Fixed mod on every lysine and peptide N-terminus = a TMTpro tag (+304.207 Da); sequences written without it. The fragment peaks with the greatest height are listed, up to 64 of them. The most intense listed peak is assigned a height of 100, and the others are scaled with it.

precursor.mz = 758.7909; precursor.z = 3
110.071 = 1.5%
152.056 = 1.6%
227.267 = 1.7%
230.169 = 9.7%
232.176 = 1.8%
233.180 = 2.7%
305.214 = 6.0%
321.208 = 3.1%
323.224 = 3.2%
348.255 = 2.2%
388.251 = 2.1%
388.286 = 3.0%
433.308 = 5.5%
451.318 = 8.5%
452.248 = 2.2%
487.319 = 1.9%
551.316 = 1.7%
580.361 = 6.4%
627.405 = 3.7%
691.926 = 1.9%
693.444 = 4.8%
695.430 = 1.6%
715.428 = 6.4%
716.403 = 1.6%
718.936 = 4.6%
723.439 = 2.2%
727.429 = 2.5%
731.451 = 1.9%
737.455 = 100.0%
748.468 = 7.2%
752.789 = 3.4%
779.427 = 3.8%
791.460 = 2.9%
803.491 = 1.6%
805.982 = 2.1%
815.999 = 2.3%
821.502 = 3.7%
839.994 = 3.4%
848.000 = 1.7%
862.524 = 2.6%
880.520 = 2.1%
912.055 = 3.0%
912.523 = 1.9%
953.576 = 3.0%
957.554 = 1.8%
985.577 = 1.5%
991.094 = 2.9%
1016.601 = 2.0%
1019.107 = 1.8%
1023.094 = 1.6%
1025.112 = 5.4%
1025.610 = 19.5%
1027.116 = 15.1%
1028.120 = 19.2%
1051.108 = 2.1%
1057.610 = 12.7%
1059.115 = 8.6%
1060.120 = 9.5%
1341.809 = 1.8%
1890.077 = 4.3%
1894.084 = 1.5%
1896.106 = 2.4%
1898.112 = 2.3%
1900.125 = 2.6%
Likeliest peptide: M(ox)VIDLEKQIEK (99%)
Elemental formula: C83[13C]21H179N17[15N]6O29S
Explained intensity: 52%
Bonds covered: 10 of 10
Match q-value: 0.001
From protein: Pre-mRNA-splicing factor SYF2 (SYF2, O95926)
Location: 182-192
Observed mass: 2273.351 Da
Fragment ions:
451.32 y1
580.36 y2
693.44 y3
821.50 y4
627.41 y5(2+)
691.93 y6(2+)
748.47 y7(2+)
805.98 y8(2+)
862.52 y9(2+)
912.06 y10(2+)
452.25 b1
551.32 b2
779.43 b4
727.43 b7(2+)
791.46 b8(2+)
848.00 b9(2+)
912.52 b10(2+)
433.31 y1-H2O
803.49 y4-H2O
487.32 b2-CH4SO
715.43 b4-CH4SO
957.55 b6-CH4SO
737.46 precursor-CH4SO(3+)
752.79 precursor-H2O(3+)
305.21 cleaved tag

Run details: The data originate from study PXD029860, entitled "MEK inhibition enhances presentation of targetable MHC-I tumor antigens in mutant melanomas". The analysed material came from Homo sapiens. Sample details: strain: SK-MEL-28; material: melanoma cells. For digestion, trypsin was used. For these measurements the instrument was Orbitrap Exploris 480 and fragmentation was done by HCD.